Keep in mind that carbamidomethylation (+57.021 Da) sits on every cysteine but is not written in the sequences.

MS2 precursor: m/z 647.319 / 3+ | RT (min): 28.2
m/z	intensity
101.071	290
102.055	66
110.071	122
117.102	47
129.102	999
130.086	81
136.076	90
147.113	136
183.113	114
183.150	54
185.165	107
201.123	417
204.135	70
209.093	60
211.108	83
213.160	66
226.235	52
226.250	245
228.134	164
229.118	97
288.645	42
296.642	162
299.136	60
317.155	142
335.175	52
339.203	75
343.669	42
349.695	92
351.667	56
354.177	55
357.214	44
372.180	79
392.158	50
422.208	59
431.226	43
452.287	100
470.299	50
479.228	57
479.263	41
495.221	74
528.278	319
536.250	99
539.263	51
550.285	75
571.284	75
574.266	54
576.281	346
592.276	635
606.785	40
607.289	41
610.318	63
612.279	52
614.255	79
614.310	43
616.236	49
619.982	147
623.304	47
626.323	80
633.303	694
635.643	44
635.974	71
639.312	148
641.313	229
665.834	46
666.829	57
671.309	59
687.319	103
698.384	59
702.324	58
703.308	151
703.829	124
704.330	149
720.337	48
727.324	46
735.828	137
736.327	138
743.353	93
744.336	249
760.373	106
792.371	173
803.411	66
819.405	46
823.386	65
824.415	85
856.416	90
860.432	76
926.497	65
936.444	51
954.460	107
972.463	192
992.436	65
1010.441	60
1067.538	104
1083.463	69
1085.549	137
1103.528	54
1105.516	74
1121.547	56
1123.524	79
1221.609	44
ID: none found
Precursor neutral mass: 1938.935 Da

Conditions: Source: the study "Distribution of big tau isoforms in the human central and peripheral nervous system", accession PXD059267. The sample was sourced from Homo sapiens. Conditions of this sample: material: spinal cord. Digestion was done with trypsin. Instrument: Orbitrap Exploris 480, HCD.